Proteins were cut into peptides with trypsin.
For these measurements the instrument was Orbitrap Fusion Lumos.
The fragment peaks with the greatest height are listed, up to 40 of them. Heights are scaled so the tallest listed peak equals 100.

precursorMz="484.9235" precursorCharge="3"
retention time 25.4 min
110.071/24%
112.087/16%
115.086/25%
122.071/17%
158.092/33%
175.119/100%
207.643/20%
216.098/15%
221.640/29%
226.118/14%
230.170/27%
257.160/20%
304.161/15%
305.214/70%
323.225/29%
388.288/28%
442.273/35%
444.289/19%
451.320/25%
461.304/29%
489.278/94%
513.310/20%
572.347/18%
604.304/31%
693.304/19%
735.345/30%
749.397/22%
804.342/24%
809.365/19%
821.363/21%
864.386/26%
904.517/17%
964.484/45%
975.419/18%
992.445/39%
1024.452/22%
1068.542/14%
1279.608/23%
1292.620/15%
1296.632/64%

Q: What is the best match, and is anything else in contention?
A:
#1 [+304.2071]-RQEMDSQVR: 0.99

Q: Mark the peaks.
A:
imm(R-NH3)	112.087
y1-NH3+	158.092
y1+	175.119
y2-NH3+	257.160
whole tag	305.214
y4+	489.278
b2-NH3+	572.347
y5+	604.304
y6+	735.345
y7+	864.386
b5+	964.484
y8-NH3+	975.419
y8+	992.445

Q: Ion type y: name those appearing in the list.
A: y1, y4, y5, y6, y7 and y8.